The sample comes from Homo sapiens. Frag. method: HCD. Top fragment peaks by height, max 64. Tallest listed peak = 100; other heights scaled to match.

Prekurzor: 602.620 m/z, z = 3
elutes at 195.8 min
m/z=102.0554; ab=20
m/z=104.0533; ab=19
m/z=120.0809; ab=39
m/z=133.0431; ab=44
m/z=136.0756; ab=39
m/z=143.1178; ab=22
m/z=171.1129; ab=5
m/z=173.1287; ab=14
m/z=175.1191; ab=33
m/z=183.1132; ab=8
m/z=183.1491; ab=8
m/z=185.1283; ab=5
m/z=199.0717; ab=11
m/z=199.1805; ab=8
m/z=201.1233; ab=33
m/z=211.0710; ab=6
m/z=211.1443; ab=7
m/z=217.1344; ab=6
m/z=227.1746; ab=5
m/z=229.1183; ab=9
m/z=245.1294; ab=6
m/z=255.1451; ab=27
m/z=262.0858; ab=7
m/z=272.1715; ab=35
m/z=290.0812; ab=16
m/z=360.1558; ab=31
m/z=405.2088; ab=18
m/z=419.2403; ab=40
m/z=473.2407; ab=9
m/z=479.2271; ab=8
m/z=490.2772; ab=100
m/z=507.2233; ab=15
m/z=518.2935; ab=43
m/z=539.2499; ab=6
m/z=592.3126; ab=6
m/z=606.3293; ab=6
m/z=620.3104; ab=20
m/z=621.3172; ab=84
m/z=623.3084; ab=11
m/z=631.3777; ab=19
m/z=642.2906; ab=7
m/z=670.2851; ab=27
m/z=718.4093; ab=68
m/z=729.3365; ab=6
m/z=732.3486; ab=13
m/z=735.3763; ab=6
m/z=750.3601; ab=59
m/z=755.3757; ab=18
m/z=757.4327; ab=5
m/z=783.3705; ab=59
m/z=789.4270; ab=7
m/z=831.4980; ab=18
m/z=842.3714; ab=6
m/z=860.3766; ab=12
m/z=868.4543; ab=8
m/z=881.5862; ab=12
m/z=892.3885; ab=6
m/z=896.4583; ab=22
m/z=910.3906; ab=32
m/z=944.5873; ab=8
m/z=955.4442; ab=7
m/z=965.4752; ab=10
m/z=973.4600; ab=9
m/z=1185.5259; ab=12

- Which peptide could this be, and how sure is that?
  IPFDFYLC(+57.02)EMAFPR (very strong, 99%)

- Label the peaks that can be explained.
  102.0554 is immonium E, 104.0533 is immonium M, 120.0809 is immonium F, 133.0431 is immonium C(cam), 136.0756 is immonium Y, 175.1191 is y1, 183.1491 is a2, 211.1443 is b2, 217.1344 is internal PF-CO, 245.1294 is internal PF, 255.1451 is y2-NH3, 262.0858 is internal C(+57.02)E-CO, 272.1715 is y2, 290.0812 is internal C(+57.02)E, 360.1558 is internal PFD, 419.2403 is y3, 473.2407 is b4, 490.2772 is y4, 507.2233 is internal PFDF, 539.2499 is internal DFYL, 592.3126 is a5, 620.3104 is b5, 621.3172 is y5, 670.2851 is internal PFDFY, 732.3486 is y6-H2O, 750.3601 is y6, 755.3757 is a6, 783.3705 is b6, 868.4543 is a7, 892.3885 is y7-H2O, 896.4583 is b7, 910.3906 is y7, 1185.5259 is b9

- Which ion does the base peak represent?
  The peak at m/z 490.2772 belongs to y4, i.e. the last 4 residues (AFPR), charge 1+.

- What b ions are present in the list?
  b2, b4, b5, b6, b7 and b9.